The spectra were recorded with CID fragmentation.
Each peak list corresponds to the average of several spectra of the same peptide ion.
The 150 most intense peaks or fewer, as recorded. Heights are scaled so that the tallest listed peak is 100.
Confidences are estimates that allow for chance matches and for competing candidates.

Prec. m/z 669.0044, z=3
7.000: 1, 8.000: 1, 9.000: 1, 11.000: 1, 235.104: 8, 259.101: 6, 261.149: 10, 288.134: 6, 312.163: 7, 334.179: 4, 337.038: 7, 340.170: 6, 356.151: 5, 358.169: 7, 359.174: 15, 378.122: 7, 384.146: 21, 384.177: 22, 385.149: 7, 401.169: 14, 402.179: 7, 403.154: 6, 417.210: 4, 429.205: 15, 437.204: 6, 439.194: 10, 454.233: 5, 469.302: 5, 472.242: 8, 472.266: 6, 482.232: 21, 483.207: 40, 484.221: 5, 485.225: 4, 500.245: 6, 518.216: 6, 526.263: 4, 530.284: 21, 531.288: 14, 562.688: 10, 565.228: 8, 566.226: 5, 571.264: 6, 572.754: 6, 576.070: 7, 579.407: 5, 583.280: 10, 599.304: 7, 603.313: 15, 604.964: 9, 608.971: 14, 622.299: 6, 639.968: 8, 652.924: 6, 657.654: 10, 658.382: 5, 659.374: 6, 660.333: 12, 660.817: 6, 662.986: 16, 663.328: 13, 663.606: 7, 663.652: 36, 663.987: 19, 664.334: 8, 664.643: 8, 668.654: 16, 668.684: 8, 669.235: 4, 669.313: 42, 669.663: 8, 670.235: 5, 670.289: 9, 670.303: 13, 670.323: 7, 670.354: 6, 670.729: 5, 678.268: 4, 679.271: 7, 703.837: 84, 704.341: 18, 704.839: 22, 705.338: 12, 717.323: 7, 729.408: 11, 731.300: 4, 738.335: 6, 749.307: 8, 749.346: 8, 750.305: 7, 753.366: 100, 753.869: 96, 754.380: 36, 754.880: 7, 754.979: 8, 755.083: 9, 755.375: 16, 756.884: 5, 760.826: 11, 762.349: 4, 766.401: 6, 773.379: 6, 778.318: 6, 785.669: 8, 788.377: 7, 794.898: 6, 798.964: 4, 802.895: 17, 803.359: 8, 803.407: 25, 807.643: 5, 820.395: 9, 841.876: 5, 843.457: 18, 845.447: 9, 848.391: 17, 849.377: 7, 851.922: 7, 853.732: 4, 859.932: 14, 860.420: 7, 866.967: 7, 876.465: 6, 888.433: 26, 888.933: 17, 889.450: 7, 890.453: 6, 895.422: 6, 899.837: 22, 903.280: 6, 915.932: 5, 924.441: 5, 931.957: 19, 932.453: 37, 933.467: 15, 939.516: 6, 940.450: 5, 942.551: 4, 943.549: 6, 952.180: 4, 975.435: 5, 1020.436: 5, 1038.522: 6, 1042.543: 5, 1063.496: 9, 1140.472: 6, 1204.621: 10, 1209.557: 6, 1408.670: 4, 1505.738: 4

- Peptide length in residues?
  20 residues.

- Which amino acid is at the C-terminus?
  Lysine (K).

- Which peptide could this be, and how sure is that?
  AASGNVVSDFDVNAKPTANK, firm

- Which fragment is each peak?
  [(259.101, "internal-SGN"), (261.149, "y2"), (358.169, "internal-SGNV"), (378.122, "internal-DFD"), (384.146, "b5-NH3"), (384.177, "internal-PTAN"), (385.149, "b5-NH3 iso1"), (401.169, "b5"), (402.179, "b5 iso1"), (472.242, "a6"), (482.232, "b6-H2O"), (483.207, "b6-NH3"), (500.245, "b6"), (530.284, "y5"), (531.288, "y5 iso1"), (599.304, "b7"), (658.382, "y6"), (660.333, "y12++"), (662.986, "parent-H2O+++"), (663.328, "parent-NH3+++"), (703.837, "y13++"), (704.341, "y13++ iso1"), (704.839, "y13++ iso2"), (705.338, "y13++ iso3"), (729.408, "y7"), (738.335, "b15++"), (753.366, "y14++"), (753.869, "y14++ iso1"), (754.380, "y14++ iso2"), (754.880, "y14++ iso3"), (802.895, "y15++"), (803.407, "y15++ iso1"), (843.457, "y8"), (859.932, "y16++"), (860.420, "y16++ iso1"), (888.433, "y17++"), (888.933, "y17++ iso1"), (889.450, "y17++ iso2"), (931.957, "y18++"), (932.453, "y18++ iso1"), (942.551, "y9"), (1063.496, "b11"), (1204.621, "y11"), (1505.738, "y14")]

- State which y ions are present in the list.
  y2, y5, y6, y7, y8, y9, y11, y12, y13, y14, y15, y16, y17 and y18.

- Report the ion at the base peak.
  m/z 753.366: y14++, the last 14 residues (VSDFDVNAKPTANK), charge 2+.